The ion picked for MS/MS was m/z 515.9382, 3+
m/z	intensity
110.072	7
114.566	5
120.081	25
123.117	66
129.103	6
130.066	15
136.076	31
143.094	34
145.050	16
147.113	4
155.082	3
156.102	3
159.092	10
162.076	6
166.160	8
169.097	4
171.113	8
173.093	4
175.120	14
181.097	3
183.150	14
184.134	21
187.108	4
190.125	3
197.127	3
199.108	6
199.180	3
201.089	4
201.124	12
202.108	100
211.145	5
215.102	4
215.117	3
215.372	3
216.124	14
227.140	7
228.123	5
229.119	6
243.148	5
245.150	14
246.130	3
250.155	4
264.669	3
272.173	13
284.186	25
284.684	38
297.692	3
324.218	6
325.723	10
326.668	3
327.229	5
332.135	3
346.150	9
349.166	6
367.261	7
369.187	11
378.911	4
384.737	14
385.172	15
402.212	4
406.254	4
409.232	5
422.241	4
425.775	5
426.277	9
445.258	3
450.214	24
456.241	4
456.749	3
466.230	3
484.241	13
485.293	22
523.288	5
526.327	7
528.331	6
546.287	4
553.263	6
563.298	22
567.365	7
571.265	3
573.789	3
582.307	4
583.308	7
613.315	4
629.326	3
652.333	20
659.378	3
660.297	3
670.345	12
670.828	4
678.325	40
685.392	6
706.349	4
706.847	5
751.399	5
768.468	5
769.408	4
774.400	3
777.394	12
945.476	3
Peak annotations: 175.120 y1 +R; 349.166 y2 +C[+71.0371]; 450.214 y3 +T; 563.298 y4 +L; 678.325 y5 +D; 777.394 y6 +V; 197.127 b2 +VP; 484.241 b5 +TAD; 583.308 b6 +V; 670.345 b7 +S; 769.408 b8 +V; 332.135 y2-NH3; 945.476 y8-H2O; 466.230 b5-H2O; 652.333 b7-H2O; 751.399 b8-H2O
Candidate: VPTADVSVVDLTC[+71.0371]R (90%)
Monoisotopic mass: 1544.7868 Da | Share of listed intensity explained: 19% | Bonds covered: 10 of 13 | Observed mass: 1544.793 Da

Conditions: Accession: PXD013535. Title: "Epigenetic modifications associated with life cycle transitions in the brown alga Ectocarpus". Derived from Ectocarpus siliculosus. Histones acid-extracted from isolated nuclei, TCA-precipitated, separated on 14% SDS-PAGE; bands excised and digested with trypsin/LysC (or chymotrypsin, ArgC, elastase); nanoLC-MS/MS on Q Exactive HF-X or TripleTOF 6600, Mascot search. The sample: strain: Ec32; material: histones from isolated nuclei; extract: acid-extracted histones, SDS-PAGE gel band, protease digest. Digestion was done with trypsin. The fragmentation method was HCD, and the measurements were made on Q Exactive HF-X.